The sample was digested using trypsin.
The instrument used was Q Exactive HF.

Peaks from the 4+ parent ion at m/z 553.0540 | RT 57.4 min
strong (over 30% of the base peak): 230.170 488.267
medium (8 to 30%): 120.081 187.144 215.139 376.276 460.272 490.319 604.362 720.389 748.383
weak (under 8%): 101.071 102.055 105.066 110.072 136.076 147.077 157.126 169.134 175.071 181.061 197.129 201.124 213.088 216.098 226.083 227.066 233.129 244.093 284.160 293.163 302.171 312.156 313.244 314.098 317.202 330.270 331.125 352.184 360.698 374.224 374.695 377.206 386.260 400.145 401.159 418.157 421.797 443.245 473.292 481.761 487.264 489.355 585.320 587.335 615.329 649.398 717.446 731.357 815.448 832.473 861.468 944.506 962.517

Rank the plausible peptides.
(tmt)-SGNPYITLSSQDINNK(tmt)
Reliability: high, 99%

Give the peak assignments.
- b3, 488.267
- intact tag, 230.170
- y3, 604.362
- y1, 376.276
- b5, 748.383
- int IT-CO, 187.144
- y2, 490.319
- a3, 460.272
- a5, 720.389
- int IT, 215.139
- Q immonium, 101.071
- y3-NH3, 587.335
- b2, 374.224
- int QD, 244.093
- int SQD, 331.125
- int SSQD, 418.157
- b4, 585.320
- int IT-H2O, 197.129
- y4, 717.446
- int LS, 201.124
- y5, 832.473
- int SQ, 216.098
- Y immonium, 136.076
- b6, 861.468
- b7-H2O, 944.506
- y2-NH3, 473.292
- b1, 317.202
- int TLS-H2O, 284.160
- b7, 962.517
- y5-NH3, 815.448
- int SS, 175.071
- int TLS, 302.171
- int SS-CO, 147.077
- b5-NH3, 731.357

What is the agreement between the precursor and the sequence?
The expected m/z is 553.0521, making the error +3.5 ppm.

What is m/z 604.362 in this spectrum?
Peak at m/z 604.362, assigned y3: the last 3 residues (NNK), charge 1+.

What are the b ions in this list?
b1, b2, b3, b4, b5, b6 and b7.